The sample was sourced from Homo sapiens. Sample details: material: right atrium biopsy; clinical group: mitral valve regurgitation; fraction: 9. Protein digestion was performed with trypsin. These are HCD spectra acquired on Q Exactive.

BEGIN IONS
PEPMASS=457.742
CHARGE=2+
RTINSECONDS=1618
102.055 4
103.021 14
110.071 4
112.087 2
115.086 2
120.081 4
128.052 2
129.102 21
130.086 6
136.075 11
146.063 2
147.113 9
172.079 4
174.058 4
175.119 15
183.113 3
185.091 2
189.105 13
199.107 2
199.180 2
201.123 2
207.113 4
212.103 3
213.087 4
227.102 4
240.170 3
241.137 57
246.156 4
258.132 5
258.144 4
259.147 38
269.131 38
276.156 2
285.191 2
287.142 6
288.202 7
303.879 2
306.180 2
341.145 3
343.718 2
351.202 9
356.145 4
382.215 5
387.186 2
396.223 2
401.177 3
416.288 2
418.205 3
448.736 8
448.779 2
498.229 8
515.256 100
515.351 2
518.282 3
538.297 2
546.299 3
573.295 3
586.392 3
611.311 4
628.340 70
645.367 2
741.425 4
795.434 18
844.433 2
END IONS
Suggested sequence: [Acetyl]-MINPELR
Conf.: high, 98%
PTMs: acetylation on the N-terminus
Elemental formula: C39H67N11O12S
Calculated mass: 913.4691 Da
Protein match: C-type lectin domain family 2 member A (CLEC2A, Q6UVW9)
Position in protein: 1-7
Taxon: Homo sapiens
Measured neutral mass: 913.469 Da
Assigned peaks: 628.340 is y5, 269.131 is b2-H2O, 259.147 is a2, 175.119 is y1, 448.736 is prec-H2O++, 288.202 is y2, 287.142 is b2, 611.311 is y5-NH3, 741.425 is y6, 102.055 is imm E, 174.058 is b1, 341.145 is int(NPE), 112.087 is imm R-NH3, 146.063 is a1